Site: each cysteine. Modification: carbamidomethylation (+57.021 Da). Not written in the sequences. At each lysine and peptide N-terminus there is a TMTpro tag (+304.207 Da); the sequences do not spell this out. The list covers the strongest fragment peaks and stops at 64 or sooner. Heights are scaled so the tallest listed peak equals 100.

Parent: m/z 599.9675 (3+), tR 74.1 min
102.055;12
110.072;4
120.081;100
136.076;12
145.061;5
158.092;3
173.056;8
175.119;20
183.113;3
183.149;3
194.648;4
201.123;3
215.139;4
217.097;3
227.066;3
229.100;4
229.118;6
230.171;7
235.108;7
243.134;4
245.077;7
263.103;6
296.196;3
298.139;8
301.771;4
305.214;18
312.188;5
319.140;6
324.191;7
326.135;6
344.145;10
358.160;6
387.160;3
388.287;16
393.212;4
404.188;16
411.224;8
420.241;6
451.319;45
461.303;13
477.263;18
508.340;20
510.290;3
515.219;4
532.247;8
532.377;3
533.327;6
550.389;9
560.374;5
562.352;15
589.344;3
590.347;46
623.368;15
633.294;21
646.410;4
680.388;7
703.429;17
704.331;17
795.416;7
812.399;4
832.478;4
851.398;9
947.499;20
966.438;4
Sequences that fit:
* DGILEDFATQGGDR | confident, 99%
Chemical formula: C70[13C]7H121N19[15N]2O28; Calculated monoisotopic mass: 1796.8865 Da; Matched intensity: 60%; Bond coverage: 11 of 13; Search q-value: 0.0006; Order taken from the database: G11-D13
Fragment ions:
175.119: y1 +R
404.188: y4 +GGD
532.247: y5 +Q
633.294: y6 +T
704.331: y7 +A
851.398: y8 +F
420.241: b1 +D
477.263: b2 +G
590.347: b3 +I
703.429: b4 +L
832.478: b5 +E
947.499: b6 +D
158.092: y1-NH3
387.160: y4-NH3
515.219: y5-NH3
562.352: a3
145.061: internal GD-CO
173.056: internal GD
215.139: internal LE-CO
227.066: internal ED-H2O
235.108: internal DF-CO
243.134: internal LE
245.077: internal ED
263.103: internal DF
358.160: internal LED
102.055: immonium E
120.081: immonium F
305.214: whole tag

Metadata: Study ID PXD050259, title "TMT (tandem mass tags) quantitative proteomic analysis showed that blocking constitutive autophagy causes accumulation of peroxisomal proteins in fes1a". Taxon: Arabidopsis thaliana. The proteins had been digested by trypsin. Mass spectrometer: Q Exactive HF. Fragmentation method: HCD.